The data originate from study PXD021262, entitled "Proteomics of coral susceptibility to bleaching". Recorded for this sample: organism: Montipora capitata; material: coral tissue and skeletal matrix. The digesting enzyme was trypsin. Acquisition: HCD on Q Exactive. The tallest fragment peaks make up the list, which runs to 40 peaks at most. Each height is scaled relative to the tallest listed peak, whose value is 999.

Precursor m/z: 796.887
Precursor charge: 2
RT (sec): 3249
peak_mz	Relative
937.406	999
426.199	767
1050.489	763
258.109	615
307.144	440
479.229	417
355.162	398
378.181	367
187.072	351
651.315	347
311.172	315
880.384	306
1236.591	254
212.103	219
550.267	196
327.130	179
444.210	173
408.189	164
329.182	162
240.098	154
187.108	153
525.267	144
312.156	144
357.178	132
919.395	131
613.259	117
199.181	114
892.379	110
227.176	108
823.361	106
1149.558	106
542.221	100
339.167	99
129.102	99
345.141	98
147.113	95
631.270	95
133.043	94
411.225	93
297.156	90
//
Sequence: EGAVSVIGGGDTATAC[+57.0215]K (prob. 99%)
PTMs: carbamidomethylation on C16; Formula: C64H109N19O26S; Explained intensity: 77%; Order not fixed by the main ion series: E1-G2, G10-D11
Matched peaks: [(937.41, "y10"), (426.20, "b5-H2O"), (1050.49, "y11"), (258.11, "b3"), (307.14, "y2"), (479.23, "y4"), (378.18, "y3"), (187.07, "b2"), (651.32, "y6"), (880.38, "y9"), (1236.59, "y13"), (550.27, "y5"), (444.21, "b5"), (329.18, "a4"), (240.10, "b3-H2O"), (187.11, "internal VS"), (525.27, "b6-H2O"), (357.18, "b4"), (919.40, "y10-H2O"), (823.36, "y8"), (1149.56, "y12"), (339.17, "b4-H2O"), (129.10, "y1-H2O"), (345.14, "internal GDTA"), (147.11, "y1"), (133.04, "immonium C(cam)")]